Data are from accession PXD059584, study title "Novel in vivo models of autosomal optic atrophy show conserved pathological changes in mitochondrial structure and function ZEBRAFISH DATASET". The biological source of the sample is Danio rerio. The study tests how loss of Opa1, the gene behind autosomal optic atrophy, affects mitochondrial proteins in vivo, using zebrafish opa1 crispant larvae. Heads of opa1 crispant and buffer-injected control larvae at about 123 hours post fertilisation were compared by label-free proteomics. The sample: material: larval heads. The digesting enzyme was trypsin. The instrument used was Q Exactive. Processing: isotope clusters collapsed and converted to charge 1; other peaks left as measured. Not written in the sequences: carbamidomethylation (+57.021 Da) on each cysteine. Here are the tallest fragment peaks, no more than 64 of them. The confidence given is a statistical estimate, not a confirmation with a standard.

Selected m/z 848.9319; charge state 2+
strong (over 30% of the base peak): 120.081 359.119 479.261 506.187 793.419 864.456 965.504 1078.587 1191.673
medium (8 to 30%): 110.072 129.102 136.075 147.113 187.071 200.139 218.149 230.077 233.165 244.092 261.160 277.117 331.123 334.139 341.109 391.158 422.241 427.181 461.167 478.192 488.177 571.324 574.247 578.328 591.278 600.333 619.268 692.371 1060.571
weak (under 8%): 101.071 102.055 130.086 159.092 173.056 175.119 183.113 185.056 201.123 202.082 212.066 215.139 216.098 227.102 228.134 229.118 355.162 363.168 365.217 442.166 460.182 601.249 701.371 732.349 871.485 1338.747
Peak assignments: 147.113 (y1+), 218.149 (y2+), 365.217 (y3+), 422.241 (y4+), 479.261 (y5+), 578.328 (y6+), 692.371 (y7+), 793.419 (y8+), 864.456 (y9+), 965.504 (y10+), 1078.587 (y11+), 1191.673 (y12+), 1338.747 (y13+), 173.056 (b2+), 230.077 (b3+), 359.119 (b4+), 506.187 (b5+), 619.268 (b6+), 732.349 (b7+), 129.102 (y1-H2O+), 130.086 (y1-NH3+), 200.139 (y2-H2O+), 201.123 (y2-NH3+), 1060.571 (y11-H2O+), 212.066 (b3-H2O+), 341.109 (b4-H2O+), 488.177 (b5-H2O+), 202.082 (a3+), 331.123 (a4+), 478.192 (a5+), 591.278 (a6+), 187.071 (GE internal), 215.139 (LT internal), 216.098 (TN internal), 233.165 (FI-CO internal), 244.092 (GGE internal), 261.160 (FI internal), 277.117 (EF internal), 334.139 (GEF internal), 391.158 (GGEF internal), 102.055 (imm E), 120.081 (imm F)
Match: DGGEFILTATNVGGFAK (99%)
PTMs: none
Elemental formula: C76H117N19O25
Explained intensity: 83%
Bonds covered: 15 of 16
Precursor neutral mass: 1695.849 Da
Order taken from the database: D1-G2